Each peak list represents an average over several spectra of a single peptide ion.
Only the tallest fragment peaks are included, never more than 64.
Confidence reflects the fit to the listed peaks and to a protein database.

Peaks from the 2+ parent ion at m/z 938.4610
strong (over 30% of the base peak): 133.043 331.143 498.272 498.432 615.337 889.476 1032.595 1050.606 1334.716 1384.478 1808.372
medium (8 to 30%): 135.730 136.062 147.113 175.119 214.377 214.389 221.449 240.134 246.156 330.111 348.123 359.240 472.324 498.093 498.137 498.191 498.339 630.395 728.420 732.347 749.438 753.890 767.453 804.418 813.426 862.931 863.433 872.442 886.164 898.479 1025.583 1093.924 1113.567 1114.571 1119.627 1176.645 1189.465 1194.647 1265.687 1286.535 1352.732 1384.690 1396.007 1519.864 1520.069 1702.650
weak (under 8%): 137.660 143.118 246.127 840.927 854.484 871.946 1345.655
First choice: GIC[Carbamidomethyl]LSAGS[Phospho]PVSHSALIAR
Match confidence: 0.70
Alternatives: GIC[Carbamidomethyl]LS[Phospho]AGSPVSHSALIAR (confidence 0.25)
Localization is not certain.
From protein: PEP-dependent dihydroxyacetone kinase, phosphoryl donor subunit DhaM (dhaM, P37349)
Protein's organism: Escherichia coli
What each peak is (top candidate):
C(cam) immonium 133.043
a(2) 143.118
y(1) 175.119
y(2) 246.156
b(3) 331.143
y(3) 359.240
y(4) 472.324
y(6) 630.395
y(7)-H2O 749.438
y(7) 767.453
y(16)-H3PO4^2 804.418
y(8) 854.484
parent-H3PO4^2 889.476
y(10)-H2O 1032.595
y(10) 1050.606
y(11)-H3PO4 1119.627
y(12)-H3PO4 1176.645
y(14)-H3PO4 1334.716
y(13) 1345.655

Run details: The origin of the sample is Escherichia coli. The fragments were produced by HCD.